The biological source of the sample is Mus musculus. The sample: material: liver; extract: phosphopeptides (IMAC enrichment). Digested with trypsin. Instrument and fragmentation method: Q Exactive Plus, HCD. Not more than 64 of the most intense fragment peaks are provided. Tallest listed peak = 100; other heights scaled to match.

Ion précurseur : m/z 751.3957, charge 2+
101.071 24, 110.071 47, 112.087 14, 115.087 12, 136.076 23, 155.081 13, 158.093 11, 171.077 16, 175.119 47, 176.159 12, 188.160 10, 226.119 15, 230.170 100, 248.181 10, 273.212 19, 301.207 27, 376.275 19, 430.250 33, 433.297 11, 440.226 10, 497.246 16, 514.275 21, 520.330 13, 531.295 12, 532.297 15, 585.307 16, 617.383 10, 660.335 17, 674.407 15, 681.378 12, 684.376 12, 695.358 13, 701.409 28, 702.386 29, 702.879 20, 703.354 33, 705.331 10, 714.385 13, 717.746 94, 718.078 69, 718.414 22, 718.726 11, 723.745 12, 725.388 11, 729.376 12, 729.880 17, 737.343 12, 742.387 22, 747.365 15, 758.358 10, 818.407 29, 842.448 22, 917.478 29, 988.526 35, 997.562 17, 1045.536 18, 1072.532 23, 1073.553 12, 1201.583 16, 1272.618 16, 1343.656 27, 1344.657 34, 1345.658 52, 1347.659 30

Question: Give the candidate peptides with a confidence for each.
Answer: [TMT6plex]-AETESAVAGPQGR (99%)

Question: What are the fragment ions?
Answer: 101.071 is immonium Q, 112.087 is immonium R-NH3, 158.093 is y1-NH3, 175.119 is y1, 226.119 is internal AGP, 230.170 is whole tag, 273.212 is a1, 301.207 is b1, 430.250 is b2, 440.226 is y4-NH3, 497.246 is y5-NH3, 514.275 is y5, 531.295 is b3, 585.307 is y6, 660.335 is b4, 684.376 is y7, 729.376 is b5-H2O, 742.387 is p-H2O²⁺, 747.365 is b5, 818.407 is b6, 842.448 is y9, 917.478 is b7, 988.526 is b8, 1045.536 is b9, 1072.532 is y11, 1201.583 is y12

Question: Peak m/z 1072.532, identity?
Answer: m/z 1072.532 is due to y11, that is, the last 11 residues (TESAVAGPQGR), charge 1+.

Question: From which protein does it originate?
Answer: Sedoheptulokinase (Shpk, Q9D5J6), residues 44 to 56.